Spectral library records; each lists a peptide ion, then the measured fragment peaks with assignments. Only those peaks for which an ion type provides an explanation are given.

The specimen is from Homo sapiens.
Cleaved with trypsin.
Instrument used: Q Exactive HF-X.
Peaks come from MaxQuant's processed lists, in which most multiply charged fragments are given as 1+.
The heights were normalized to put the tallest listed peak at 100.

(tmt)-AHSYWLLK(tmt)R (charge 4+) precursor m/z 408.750
110.071=97 immonium H; 112.087=6 immonium R-NH3; 136.076=58 immonium Y; 158.093=16 y1-NH3; 159.092=55 immonium W; 175.119=71 y1; 219.637=26 b2++; 223.108=16 int SY-CO
230.171=100 tag ion; 251.103=21 int SY; 254.148=10 b3-H2O++; 273.213=31 a1; 301.208=59 b1; 438.267=24 b2; 471.347=5 int LK(tmt); 497.304=5 a3
515.352=5 y2-NH3; 525.300=10 b3; 628.435=6 y3-NH3; 645.462=7 y3; 758.546=20 y4; 944.625=22 y5; 1107.690=5 y6; 1194.720=6 y7
Posterior probability: 99%